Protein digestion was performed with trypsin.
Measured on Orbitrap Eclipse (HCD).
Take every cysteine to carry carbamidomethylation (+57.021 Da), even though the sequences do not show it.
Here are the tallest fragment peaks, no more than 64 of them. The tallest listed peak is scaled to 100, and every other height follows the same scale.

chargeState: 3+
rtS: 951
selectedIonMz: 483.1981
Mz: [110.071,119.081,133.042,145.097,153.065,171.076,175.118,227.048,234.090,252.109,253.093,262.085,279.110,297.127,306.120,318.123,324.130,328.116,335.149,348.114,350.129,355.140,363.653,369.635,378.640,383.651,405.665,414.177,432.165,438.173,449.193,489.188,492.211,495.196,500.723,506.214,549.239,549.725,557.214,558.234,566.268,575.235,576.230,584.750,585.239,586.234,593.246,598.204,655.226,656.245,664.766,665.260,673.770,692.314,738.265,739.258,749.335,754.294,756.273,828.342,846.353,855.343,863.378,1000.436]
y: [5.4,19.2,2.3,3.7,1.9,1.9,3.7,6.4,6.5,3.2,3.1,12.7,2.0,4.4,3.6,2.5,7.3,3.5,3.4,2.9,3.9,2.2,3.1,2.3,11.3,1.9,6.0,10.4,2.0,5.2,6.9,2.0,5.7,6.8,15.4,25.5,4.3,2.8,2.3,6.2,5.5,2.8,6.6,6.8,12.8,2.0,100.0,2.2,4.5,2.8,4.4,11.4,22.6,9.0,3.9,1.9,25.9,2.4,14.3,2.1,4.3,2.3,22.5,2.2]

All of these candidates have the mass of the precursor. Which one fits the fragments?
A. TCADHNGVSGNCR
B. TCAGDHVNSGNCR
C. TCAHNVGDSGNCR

A fits best.

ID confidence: 0.99
Peak assignments: imm(H) 110.071; imm(C(cam)) 133.042; y1 175.118; a2 234.090; internal HN 252.109; internal DH 253.093; b2 262.085; y5^2 297.127; y2-NH3 318.123; internal ADH 324.130; y2 335.149; b6^2 350.129; b7-H2O^2 369.635; b7^2 378.640; y3-NH3 432.165; internal ADHN 438.173; y3 449.193; y4-NH3 489.188; y9-NH3^2 492.211; y9^2 500.723; y4 506.214; y10-NH3^2 549.725; y10^2 558.234; y5-H2O 575.235; y11-H2O^2 584.750; y11-NH3^2 585.239; y5 593.246; y12-H2O^2 664.766; y12-NH3^2 665.260; y12^2 673.770; y6 692.314; b7-H2O 738.265; y7 749.335; b7 756.273; y8-NH3 846.353; b8 855.343; y8 863.378; y9 1000.436